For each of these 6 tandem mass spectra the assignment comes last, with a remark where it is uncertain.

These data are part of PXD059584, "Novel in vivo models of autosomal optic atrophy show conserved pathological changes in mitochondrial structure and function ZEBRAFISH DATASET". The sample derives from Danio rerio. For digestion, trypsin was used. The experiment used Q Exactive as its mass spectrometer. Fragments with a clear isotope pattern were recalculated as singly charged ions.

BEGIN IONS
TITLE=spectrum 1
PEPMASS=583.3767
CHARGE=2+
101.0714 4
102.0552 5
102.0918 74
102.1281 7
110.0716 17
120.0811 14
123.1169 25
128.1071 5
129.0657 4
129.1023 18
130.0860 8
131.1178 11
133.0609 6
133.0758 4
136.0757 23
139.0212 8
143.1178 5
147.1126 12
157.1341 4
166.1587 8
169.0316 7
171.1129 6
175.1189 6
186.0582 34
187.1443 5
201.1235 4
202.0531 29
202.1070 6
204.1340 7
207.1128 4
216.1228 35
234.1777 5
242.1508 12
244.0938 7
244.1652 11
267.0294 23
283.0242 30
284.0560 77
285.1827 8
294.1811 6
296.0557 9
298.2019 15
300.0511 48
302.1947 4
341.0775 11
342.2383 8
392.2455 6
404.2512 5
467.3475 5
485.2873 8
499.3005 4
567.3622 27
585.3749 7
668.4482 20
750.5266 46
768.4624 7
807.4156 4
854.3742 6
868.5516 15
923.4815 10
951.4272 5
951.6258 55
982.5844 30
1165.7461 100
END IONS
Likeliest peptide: no confident match
Observed mass: 1164.739 Da

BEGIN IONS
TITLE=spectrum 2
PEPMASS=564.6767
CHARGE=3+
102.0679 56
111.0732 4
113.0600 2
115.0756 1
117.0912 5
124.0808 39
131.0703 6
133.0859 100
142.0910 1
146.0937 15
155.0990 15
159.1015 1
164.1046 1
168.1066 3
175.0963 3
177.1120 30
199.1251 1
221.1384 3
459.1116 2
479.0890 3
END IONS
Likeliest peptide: not identified
Observed mass: 1691.008 Da

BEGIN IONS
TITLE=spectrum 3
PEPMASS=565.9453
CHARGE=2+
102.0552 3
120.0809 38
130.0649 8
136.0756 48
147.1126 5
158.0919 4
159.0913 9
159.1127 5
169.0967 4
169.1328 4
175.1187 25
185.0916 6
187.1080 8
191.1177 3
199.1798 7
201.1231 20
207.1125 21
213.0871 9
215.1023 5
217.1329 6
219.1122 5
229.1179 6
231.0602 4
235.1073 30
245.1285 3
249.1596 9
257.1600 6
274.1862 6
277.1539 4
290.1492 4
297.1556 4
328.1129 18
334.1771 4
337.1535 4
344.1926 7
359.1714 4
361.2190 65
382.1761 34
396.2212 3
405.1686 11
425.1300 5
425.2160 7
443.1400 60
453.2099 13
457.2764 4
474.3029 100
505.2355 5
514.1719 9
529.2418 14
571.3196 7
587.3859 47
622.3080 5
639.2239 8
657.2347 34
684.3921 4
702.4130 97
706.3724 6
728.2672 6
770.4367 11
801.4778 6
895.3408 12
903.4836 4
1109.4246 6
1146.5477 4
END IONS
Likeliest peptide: no reliable match
Observed mass: 1129.876 Da

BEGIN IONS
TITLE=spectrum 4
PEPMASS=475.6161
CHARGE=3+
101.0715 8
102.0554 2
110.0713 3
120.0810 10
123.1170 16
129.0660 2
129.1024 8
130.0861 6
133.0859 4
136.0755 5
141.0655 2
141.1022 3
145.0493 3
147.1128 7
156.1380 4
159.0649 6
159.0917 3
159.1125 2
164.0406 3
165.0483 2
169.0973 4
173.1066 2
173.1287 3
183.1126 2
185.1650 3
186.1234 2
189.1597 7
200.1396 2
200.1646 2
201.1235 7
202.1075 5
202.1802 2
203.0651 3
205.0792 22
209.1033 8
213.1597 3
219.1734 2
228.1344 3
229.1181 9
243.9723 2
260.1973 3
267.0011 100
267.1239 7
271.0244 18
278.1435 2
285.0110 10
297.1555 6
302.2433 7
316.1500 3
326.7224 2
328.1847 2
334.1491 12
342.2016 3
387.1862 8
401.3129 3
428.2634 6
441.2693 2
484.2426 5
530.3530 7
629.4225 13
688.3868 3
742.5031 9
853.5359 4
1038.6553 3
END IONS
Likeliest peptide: no confident match
Observed mass: 1423.826 Da

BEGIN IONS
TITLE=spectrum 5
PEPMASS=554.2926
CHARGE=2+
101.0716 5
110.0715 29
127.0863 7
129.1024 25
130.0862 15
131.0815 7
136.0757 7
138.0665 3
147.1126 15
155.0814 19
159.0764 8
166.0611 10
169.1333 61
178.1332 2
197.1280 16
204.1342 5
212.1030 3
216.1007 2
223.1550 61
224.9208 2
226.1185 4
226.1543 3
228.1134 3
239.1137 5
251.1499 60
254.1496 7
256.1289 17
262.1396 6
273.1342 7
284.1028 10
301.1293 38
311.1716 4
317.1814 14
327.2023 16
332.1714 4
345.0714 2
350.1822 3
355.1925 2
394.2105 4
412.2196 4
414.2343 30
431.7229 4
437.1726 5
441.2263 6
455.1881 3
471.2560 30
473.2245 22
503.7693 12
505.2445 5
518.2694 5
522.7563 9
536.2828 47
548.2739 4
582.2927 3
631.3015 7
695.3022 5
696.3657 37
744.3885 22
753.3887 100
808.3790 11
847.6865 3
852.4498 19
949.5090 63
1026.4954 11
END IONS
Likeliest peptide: no confident match
Observed mass: 1106.571 Da

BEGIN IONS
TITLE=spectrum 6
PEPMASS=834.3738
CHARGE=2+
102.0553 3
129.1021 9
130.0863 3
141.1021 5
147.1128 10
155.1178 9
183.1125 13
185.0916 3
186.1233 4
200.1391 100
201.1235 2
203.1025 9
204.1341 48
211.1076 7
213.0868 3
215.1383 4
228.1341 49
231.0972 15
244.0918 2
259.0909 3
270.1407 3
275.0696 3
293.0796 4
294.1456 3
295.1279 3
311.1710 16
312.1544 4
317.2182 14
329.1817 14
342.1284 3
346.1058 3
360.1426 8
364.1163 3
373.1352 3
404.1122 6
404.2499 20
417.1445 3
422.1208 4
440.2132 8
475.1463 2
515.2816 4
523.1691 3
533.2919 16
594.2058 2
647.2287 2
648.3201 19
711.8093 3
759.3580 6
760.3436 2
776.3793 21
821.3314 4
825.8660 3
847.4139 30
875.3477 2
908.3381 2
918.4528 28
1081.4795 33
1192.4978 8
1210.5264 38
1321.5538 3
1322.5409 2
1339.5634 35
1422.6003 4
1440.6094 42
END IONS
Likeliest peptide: no reliable match
Observed mass: 1666.733 Da